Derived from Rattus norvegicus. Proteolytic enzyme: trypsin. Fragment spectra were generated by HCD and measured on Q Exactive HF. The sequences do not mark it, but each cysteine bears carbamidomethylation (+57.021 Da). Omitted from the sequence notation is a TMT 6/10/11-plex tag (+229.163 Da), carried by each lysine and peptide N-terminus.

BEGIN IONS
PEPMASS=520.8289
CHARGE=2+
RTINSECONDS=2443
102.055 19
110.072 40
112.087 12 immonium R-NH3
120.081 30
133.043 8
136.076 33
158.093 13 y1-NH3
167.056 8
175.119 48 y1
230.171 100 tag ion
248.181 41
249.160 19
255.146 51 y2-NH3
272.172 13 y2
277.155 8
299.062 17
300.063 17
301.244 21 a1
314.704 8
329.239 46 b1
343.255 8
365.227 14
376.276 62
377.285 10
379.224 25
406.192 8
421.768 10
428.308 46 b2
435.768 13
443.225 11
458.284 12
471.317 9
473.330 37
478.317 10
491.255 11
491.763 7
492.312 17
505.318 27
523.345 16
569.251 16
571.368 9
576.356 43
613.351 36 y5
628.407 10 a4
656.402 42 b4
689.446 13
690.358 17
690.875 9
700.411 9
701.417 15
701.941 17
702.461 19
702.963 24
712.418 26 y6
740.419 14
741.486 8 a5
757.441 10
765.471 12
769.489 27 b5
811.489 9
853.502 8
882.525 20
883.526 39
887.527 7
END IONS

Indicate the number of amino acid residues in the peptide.
Peptide length = 7 residues.

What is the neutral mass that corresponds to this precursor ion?
M = (m/z − 1.00728) × 2 = 1039.643 Da.

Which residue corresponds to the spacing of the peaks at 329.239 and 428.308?
The gap comes to 99.069. The residue that fits is valine (V), residue mass 99.068.

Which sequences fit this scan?
VVPMLPR
Confidence in the match: secure, 98%